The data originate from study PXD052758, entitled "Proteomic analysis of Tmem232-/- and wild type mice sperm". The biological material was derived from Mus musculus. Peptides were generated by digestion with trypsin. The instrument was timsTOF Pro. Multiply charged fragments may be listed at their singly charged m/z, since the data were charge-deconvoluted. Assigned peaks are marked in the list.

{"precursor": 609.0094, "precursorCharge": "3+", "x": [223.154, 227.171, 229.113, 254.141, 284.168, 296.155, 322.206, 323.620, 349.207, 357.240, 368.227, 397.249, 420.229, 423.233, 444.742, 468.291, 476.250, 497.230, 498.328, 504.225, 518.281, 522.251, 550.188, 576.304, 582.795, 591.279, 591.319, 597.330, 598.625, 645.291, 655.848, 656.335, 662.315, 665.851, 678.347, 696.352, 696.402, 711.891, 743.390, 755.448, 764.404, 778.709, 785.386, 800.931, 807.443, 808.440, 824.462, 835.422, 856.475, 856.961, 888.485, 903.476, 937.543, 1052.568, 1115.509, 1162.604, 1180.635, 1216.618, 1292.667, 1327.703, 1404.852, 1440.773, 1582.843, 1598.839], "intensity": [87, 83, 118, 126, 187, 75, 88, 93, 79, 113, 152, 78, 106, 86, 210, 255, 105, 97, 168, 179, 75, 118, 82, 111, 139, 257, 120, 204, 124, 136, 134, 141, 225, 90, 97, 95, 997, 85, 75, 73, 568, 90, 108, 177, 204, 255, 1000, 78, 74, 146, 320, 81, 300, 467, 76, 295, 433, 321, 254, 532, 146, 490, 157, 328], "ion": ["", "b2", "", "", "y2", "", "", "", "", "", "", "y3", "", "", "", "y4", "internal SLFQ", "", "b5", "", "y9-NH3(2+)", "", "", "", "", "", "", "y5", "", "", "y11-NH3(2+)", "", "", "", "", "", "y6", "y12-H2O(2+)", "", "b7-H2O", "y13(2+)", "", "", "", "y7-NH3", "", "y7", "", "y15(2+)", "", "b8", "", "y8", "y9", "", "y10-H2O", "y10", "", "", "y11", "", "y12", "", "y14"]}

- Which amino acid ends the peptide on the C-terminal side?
  Lysine, K.

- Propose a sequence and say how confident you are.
  1. LLASLFQDLQVEALHK (prob. 99%)